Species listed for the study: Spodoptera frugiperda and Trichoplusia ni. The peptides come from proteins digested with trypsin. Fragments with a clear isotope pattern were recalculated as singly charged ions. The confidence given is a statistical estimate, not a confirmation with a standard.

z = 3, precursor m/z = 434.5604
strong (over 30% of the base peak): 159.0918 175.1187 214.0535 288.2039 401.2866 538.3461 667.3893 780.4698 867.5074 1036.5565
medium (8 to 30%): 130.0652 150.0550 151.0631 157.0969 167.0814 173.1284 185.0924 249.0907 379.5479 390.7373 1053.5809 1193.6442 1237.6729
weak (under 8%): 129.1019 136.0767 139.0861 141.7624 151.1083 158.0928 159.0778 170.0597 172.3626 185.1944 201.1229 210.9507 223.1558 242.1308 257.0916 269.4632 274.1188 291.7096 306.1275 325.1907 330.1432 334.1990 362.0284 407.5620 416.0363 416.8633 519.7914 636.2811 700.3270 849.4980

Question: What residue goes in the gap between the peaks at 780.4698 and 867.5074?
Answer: The gap equals 87.0376 and corresponds to serine (S), which has a residue mass of 87.0320.

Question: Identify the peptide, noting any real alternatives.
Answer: TM[+15.9949]WSLEHLLR
Estimated confidence: secure, 99%

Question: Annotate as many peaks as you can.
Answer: 158.09 is y1-NH3 | 159.09 is Imm-W | 173.13 is internal-SL-CO | 175.12 is y1 | 185.09 is b2-CH4SO | 201.12 is internal-SL | 249.09 is b2 | 274.12 is internal-WS | 288.20 is y2 | 325.19 is y5-H2O²⁺ | 334.20 is y5²⁺ | 390.74 is y6²⁺ | 401.29 is y3 | 538.35 is y4 | 667.39 is y5 | 700.33 is b6-CH4SO | 780.47 is y6 | 849.50 is y7-H2O | 867.51 is y7 | 1036.56 is y8-NH3 | 1053.58 is y8

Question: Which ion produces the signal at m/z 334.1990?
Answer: The peak at m/z 334.1990 comes from y5²⁺, that is, the last 5 residues (EHLLR), charge 2+.

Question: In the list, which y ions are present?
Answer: y1, y2, y3, y4, y5, y6, y7 and y8.

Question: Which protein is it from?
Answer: UDP-glucuronosyltransferase (LOC113499669, A0A7E5W5U4, Trichoplusia ni), residues 448 to 457.

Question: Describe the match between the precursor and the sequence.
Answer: The theoretical value, m/z 434.5605, yields a relative error of -0.3 ppm.